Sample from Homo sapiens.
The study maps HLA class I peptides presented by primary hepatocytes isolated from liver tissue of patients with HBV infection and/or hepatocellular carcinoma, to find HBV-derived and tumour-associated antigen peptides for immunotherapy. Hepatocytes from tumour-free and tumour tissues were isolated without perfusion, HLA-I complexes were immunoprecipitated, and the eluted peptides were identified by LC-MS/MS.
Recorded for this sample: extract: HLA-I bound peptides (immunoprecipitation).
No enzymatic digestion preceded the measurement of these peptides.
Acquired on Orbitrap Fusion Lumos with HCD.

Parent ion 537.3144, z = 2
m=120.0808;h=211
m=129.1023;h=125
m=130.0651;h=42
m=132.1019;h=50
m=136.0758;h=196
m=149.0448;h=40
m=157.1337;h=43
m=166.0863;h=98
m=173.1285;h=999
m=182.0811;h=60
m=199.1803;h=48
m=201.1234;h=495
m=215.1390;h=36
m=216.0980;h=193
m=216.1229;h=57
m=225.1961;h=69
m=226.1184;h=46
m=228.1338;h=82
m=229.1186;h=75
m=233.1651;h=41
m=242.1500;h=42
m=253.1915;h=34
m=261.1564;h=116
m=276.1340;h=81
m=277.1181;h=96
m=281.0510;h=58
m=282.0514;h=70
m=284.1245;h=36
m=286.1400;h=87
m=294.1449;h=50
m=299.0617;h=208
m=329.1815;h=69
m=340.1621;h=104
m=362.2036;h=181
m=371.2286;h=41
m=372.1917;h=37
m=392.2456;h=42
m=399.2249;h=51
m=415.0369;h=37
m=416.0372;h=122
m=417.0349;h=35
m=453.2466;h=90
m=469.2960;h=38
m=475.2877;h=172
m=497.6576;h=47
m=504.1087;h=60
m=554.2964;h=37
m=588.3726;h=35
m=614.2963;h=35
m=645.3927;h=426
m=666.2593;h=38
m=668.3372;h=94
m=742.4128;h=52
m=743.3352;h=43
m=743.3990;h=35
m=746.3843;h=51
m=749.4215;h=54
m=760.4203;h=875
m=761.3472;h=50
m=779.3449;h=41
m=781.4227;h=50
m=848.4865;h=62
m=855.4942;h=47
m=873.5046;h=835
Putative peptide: SLIDGILTNK [99%]
Formula: C47H84N12O16 | Precursor mass error: +1.3 ppm | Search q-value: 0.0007 | Protein match: 17-beta-hydroxysteroid dehydrogenase 13 (HSD17B13, Q7Z5P4) | Position in protein: 245-254 | Protein's organism: Homo sapiens | Stretches of unproven order: S1-L2, N9-K10
Identified fragments: 129.10 [y(1)-H2O], 173.13 [a(2)], 201.12 [b(2)], 215.14 [int(LT)], 216.10 [int(TN)], 229.12 [int(ID)], 261.16 [y(2)], 286.14 [int(IDG)], 329.18 [int(LTN)], 362.20 [y(3)], 399.22 [int(LIDG)], 475.29 [y(4)], 588.37 [y(5)], 645.39 [y(6)], 742.41 [y(7)-H2O], 743.40 [y(7)-NH3], 760.42 [y(7)], 855.49 [y(8)-H2O], 873.50 [y(8)]